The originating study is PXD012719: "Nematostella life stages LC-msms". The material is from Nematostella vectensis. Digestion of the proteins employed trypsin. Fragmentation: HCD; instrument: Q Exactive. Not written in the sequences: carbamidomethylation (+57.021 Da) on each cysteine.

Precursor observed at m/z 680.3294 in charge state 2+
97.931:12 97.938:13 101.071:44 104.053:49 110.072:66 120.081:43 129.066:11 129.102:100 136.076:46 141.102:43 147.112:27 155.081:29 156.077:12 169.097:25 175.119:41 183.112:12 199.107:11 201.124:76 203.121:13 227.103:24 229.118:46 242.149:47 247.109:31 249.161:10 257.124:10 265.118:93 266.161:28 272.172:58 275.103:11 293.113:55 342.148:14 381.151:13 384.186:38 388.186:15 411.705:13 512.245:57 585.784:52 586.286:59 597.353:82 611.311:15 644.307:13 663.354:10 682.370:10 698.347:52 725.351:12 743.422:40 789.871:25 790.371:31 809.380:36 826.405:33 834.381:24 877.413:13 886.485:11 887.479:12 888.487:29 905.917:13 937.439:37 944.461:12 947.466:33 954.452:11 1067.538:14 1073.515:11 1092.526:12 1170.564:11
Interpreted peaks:
m/z 384.186: y3
m/z 512.245: y5
m/z 611.311: y6
m/z 698.347: y7
m/z 826.405: y8
m/z 954.452: y9
m/z 1067.538: y10
m/z 293.113: b2
m/z 229.118: y2-H2O
m/z 809.380: y8-NH3
m/z 937.439: y9-NH3
m/z 275.103: b2-H2O
m/z 388.186: b3-H2O
m/z 644.307: b5-H2O
m/z 265.118: a2
m/z 381.151: int. GAHD
m/z 101.071: imm. Q
m/z 110.072: imm. H
m/z 136.076: imm. Y
Proposed sequence: EYLQQSVGAHDL
P(correct): 0.99
Alternatives: none
PTMs: none | Precursor mass error: -1.8 ppm | Organism: Nematostella vectensis | Observed mass: 1358.644 Da | Stretches of unproven order: E1-Y2, G8-A9, H10-L12